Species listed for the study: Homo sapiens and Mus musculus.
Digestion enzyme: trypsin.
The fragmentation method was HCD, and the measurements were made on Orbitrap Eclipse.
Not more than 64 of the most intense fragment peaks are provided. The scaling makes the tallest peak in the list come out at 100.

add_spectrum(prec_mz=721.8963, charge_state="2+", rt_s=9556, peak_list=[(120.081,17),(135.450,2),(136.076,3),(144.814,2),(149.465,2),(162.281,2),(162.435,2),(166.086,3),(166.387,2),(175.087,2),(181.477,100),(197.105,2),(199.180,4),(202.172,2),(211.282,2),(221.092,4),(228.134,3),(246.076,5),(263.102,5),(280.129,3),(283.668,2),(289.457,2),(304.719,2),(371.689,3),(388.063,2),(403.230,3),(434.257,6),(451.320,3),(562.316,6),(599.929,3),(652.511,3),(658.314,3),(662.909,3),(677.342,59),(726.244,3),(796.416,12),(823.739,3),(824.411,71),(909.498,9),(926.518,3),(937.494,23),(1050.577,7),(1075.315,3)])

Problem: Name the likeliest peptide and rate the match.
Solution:
1. (+304.21)-EGADFILLNF (0.99)

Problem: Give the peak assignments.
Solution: 166.086 (y(1)); 280.129 (y(2)); 434.257 (b(1)); 562.316 (b(3)); 677.342 (b(4)); 824.411 (b(5)); 937.494 (b(6)); 1050.577 (b(7)); 263.102 (y(2)-NH3); 796.416 (a(5)); 909.498 (a(6)); 228.134 (internal LN); 120.081 (imm F)

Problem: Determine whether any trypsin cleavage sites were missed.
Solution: No, none.